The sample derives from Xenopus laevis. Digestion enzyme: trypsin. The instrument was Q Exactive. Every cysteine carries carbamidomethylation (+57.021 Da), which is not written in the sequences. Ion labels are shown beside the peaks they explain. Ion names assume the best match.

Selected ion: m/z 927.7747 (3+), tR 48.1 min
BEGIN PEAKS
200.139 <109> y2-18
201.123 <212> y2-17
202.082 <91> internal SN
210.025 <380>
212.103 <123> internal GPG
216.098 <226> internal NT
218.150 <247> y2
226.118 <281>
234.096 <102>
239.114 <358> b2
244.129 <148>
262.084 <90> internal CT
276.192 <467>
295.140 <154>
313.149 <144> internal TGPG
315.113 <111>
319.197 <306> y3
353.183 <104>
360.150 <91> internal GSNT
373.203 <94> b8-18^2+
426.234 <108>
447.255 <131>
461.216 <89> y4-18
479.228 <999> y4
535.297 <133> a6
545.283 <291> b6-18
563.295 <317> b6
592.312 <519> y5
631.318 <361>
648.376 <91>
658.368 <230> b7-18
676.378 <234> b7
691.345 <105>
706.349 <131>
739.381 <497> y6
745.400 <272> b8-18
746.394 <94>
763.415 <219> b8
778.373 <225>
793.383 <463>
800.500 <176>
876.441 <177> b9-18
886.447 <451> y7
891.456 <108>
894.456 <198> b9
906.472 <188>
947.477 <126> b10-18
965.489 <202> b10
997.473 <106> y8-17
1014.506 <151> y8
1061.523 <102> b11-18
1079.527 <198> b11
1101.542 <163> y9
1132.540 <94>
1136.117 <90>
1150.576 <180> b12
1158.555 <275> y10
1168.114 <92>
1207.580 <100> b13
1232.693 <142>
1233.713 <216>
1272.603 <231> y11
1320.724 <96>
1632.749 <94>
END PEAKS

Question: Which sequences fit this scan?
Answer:
- HTGPGILSMANAGSNTNGSQFFICTAK (near certain)

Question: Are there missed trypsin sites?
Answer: No missed sites.

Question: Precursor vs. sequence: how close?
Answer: The calculated m/z comes out at 927.7743, for an error of +0.4 ppm.

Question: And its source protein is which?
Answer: Peptidyl-prolyl cis-trans isomerase (ppia.S, Q8AVP8), residues 92 to 118 (other genes whose proteins hold it: 1).

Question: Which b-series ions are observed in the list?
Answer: b2, b6, b7, b8, b9, b10, b11, b12 and b13.